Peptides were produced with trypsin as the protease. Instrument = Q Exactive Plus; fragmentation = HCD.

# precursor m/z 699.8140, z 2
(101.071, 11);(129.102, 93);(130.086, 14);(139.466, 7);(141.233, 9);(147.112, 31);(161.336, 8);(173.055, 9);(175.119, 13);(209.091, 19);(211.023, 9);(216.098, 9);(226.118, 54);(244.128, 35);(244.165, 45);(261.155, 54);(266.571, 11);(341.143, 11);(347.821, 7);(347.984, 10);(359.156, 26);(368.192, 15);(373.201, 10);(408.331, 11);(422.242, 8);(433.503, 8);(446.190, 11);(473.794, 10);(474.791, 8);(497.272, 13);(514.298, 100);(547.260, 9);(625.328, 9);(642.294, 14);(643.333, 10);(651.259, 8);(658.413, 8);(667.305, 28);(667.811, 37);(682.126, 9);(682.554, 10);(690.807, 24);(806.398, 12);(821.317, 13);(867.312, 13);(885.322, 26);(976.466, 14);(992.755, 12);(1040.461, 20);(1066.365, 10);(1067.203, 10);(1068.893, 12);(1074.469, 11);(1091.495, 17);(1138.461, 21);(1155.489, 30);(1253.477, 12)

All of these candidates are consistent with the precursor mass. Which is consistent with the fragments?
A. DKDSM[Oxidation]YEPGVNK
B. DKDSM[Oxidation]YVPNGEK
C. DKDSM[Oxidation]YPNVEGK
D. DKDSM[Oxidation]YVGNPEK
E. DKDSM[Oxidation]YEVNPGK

A fits best.

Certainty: 99%
Labelled peaks:
mz,ion
514.298,y5
129.102,y1-H2O
261.155,y2
226.118,b2-H2O
667.811,parent-CH4SO++
244.128,b2
147.112,y1
1155.489,y10
359.156,b3
885.322,b7
690.807,parent-H2O++
1138.461,b10
1040.461,y9
1091.495,y10-CH4SO
368.192,int. PGVN
976.466,y9-CH4SO
642.294,y11++
130.086,y1-NH3
497.272,y5-NH3
867.312,b7-H2O
806.398,y7
341.143,b3-H2O
1074.469,b10-CH4SO
446.190,b4
643.333,y6
625.328,y6-H2O